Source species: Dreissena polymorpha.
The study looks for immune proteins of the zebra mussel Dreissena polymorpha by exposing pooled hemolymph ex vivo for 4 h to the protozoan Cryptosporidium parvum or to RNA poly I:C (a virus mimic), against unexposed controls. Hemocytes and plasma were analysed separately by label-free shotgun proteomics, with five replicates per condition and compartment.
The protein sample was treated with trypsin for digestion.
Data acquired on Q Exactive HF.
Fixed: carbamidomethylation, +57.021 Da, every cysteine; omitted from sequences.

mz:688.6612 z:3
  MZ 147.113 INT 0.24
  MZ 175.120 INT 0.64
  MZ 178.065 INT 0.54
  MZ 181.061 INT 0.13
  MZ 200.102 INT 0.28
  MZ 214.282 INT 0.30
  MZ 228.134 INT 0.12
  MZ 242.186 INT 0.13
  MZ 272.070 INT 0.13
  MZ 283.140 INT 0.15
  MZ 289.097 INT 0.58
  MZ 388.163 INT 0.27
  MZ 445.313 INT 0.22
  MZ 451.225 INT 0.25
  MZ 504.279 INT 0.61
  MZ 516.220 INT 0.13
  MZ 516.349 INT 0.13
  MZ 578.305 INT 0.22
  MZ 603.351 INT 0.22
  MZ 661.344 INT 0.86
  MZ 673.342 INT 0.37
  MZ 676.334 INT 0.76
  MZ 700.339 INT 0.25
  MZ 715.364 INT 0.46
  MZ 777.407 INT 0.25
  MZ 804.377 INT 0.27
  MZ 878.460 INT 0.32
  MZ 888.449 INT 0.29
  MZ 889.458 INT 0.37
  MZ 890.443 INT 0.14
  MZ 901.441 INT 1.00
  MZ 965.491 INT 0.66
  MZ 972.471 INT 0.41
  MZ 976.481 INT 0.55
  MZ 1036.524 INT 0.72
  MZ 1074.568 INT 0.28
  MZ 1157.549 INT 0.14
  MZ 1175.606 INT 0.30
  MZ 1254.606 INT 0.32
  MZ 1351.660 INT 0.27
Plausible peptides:
  CQVQNCVTMQNNAAGKLK (good)
Monoisotopic mass: 2062.9710 Da; Share of listed intensity explained: 19%; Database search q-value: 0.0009; Protein: Sushi domain-containing protein (DPMN_100300, A0A9D4LH93); Location: 305-322; Observed mass: 2062.962 Da
Peaks accounted for:
y1	147.11
y4	445.31
y5	516.35
y10	1074.57
y11	1175.61
y16++	888.45
b2	289.10
b3	388.16
b4	516.22
y2-H2O	242.19
b2-NH3	272.07